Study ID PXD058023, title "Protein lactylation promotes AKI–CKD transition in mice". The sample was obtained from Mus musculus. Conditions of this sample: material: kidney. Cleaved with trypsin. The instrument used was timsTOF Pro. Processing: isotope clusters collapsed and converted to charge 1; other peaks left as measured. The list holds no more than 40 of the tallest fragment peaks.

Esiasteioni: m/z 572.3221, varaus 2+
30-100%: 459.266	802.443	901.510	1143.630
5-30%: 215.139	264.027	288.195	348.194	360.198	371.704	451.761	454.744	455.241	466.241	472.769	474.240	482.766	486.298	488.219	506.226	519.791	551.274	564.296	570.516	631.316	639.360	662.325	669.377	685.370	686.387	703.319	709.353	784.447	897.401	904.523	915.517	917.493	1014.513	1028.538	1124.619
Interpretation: EIVEK(hib)VGQR - good
Mods: hydroxyisobutyrylation on K5
Chemical formula: C49H86N14O17
Theoretical neutral mass: 1142.6295 Da
Precursor mass error: +0.1 ppm
Explained intensity: 48%
Backbone bonds with an ion: 4 of 8
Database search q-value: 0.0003
Fragment annotation:
- a(2), 215.139
- y(3), 360.198
- y(4), 459.266
- b(5), 685.370
- b(6), 784.447
- y(6), 802.443
- y(7), 901.510
- p, 1143.630